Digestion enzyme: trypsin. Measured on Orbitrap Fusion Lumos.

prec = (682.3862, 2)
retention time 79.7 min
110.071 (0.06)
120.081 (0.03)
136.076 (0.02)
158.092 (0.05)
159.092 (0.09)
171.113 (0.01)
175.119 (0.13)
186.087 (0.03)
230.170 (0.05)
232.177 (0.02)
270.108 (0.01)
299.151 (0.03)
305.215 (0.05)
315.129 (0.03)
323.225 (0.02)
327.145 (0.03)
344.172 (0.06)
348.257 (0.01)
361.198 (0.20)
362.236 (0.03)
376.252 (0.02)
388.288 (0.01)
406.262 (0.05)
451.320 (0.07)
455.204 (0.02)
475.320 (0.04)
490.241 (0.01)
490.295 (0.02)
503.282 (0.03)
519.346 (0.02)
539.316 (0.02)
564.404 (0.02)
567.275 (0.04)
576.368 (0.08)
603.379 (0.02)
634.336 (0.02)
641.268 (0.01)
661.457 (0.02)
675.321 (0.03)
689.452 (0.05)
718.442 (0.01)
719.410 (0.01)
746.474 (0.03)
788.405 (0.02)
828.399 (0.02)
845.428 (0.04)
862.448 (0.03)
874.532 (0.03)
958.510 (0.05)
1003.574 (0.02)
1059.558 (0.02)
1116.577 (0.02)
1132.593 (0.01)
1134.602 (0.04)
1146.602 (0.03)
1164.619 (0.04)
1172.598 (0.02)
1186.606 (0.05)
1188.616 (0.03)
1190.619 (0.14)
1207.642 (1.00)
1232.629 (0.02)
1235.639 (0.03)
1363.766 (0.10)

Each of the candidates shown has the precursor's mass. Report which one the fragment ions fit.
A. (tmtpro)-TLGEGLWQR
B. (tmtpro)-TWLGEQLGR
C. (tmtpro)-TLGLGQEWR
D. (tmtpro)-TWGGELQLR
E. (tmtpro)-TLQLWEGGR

Choice C ((tmtpro)-TLGLGQEWR). The counts of b and y ions that match are 7 for A, 3 for B, 14 for C, 3 for D and 5 for E.

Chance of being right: 99%
Labelled peaks:
y1	175.119
y2	361.198
y3	490.241
y5	675.321
y6	788.405
y7	845.428
y8	958.510
b1	406.262
b2	519.346
b3	576.368
b4	689.452
b5	746.474
b6	874.532
b7	1003.574
y1-NH3	158.092
y2-NH3	344.172
y7-NH3	828.399
a4	661.457
parent	1363.766
int(GQE)	315.129
W immonium	159.092
intact tag	305.215